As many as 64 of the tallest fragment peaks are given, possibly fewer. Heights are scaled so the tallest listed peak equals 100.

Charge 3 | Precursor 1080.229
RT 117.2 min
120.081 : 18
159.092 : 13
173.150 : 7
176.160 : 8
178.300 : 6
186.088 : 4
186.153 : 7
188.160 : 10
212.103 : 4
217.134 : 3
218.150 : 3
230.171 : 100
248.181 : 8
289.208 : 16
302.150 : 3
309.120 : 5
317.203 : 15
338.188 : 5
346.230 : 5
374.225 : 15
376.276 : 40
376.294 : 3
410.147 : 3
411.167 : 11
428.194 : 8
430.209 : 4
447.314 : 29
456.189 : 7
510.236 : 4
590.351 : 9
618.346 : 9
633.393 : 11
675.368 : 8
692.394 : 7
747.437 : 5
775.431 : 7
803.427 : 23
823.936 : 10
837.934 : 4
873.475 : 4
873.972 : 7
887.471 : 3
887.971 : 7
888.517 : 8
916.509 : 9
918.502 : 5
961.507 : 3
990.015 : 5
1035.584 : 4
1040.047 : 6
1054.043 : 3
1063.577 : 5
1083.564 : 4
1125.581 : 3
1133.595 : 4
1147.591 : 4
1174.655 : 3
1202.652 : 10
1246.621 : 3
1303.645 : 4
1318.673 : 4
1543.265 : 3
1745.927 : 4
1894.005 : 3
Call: (+229.16)-SGPFGQIFRPD(-18.01)NFVFGQSGAGNNWAK(+229.16) (85%)
Modifications: a TMT 6/10/11-plex tag on the N-terminus, dehydration on D11 and a TMT 6/10/11-plex tag on K26
Monoisotopic mass: 3237.6514 Da
Matched intensity: 73%
Cleavages seen: 17 of 25
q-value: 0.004
Measured neutral mass: 3237.665 Da
Order taken from the database: P3-F4, R9-F13, G16-Q17, S18-G19, G21-N22
Assigned peaks:
120.081 : 18 [immonium F]
159.092 : 13 [immonium W]
173.150 : 7 [?]
176.160 : 8 [?]
178.300 : 6 [?]
186.088 : 4 [GQ internal]
186.153 : 7 [?]
188.160 : 10 [?]
212.103 : 4 [?]
217.134 : 3 [?]
218.150 : 3 [?]
230.171 : 100 [intact tag]
248.181 : 8 [?]
289.208 : 16 [a1]
302.150 : 3 [GPF internal]
309.120 : 5 [PD(-18.01)N internal]
317.203 : 15 [b1]
338.188 : 5 [?]
346.230 : 5 [a2]
374.225 : 15 [b2]
376.276 : 40 [y1]
376.294 : 3 [?]
410.147 : 3 [?]
411.167 : 11 [?]
428.194 : 8 [?]
430.209 : 4 [PFGQ internal]
447.314 : 29 [y2]
456.189 : 7 [PD(-18.01)NF internal]
510.236 : 4 [?]
590.351 : 9 [a4]
618.346 : 9 [b4]
633.393 : 11 [y3]
675.368 : 8 [b5]
692.394 : 7 [?]
747.437 : 5 [y4]
775.431 : 7 [a6]
803.427 : 23 [b6]
823.936 : 10 [?]
837.934 : 4 [b13²⁺]
873.475 : 4 [?]
873.972 : 7 [?]
887.471 : 3 [b14²⁺]
887.971 : 7 [b14²⁺ isotope]
888.517 : 8 [a7]
916.509 : 9 [b7]
918.502 : 5 [y6]
961.507 : 3 [?]
990.015 : 5 [?]
1035.584 : 4 [a8]
1040.047 : 6 [?]
1054.043 : 3 [?]
1063.577 : 5 [b8]
1083.564 : 4 [?]
1125.581 : 3 [b19²⁺]
1133.595 : 4 [y9]
1147.591 : 4 [?]
1174.655 : 3 [?]
1202.652 : 10 [b9-NH3]
1246.621 : 3 [b22²⁺]
1303.645 : 4 [b23²⁺]
1318.673 : 4 [y11]
1543.265 : 3 [?]
1745.927 : 4 [?]
1894.005 : 3 [?]

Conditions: Sample origin: Mus musculus. The peptides come from proteins digested with trypsin. Acquired on Orbitrap Fusion Lumos.